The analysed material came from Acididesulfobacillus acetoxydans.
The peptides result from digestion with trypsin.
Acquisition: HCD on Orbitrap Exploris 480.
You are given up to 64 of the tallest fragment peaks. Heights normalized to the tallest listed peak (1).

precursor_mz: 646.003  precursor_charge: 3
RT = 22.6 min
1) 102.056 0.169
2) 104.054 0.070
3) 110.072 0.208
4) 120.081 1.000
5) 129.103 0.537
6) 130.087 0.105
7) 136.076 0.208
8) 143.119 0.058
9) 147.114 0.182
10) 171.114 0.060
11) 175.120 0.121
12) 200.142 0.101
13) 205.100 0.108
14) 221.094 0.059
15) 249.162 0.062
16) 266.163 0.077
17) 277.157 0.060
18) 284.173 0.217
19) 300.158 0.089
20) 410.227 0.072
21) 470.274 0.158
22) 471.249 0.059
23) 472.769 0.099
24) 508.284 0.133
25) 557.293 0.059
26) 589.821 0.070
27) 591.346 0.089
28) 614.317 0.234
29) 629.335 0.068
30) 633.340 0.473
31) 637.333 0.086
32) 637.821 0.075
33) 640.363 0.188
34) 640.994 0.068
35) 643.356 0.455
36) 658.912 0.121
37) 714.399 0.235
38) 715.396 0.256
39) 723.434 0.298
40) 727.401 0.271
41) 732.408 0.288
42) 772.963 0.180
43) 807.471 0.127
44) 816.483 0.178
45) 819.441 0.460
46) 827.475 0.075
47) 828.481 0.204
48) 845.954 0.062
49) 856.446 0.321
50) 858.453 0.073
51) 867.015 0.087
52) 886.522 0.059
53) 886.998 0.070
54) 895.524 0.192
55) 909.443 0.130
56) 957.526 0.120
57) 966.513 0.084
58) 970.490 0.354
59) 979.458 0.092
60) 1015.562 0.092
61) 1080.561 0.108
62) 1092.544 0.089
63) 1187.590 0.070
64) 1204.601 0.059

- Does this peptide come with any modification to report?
  None to report.

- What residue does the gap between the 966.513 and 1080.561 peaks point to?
  Peak-to-peak difference 114.048; matches asparagine (N), residue mass 114.043.

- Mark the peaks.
  147.11 (y1), 284.17 (y2), 470.27 (y4), 633.34 (y5), 732.41 (y6), 819.44 (y7), 410.23 (y7++), 966.51 (y8), 1080.56 (y9), 200.14 (b2), 557.29 (b5), 614.32 (b6), 727.40 (b7), 856.45 (b8), 970.49 (b9), 1204.60 (b11), 129.10 (y1-H2O), 130.09 (y1-NH3), 266.16 (y2-H2O), 714.40 (y6-H2O), 143.12 (internal AV-CO), 171.11 (internal AV), 300.16 (internal AVE), 102.06 (imm E), 110.07 (imm H), 120.08 (imm F), 136.08 (imm Y)

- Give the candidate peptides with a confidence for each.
  1. KAVEEGLENFSVYSVHK (near certain, 99%)

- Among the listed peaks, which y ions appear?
  y1, y2, y4, y5, y6, y7, y8 and y9.

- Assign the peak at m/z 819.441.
  For m/z 819.441, the assignment is y7: the last 7 residues (SVYSVHK), charge 1+.

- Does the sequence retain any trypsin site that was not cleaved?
  Yes, 1; the enzyme did not cut after K1.

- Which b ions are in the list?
  b2, b5, b6, b7, b8, b9 and b11.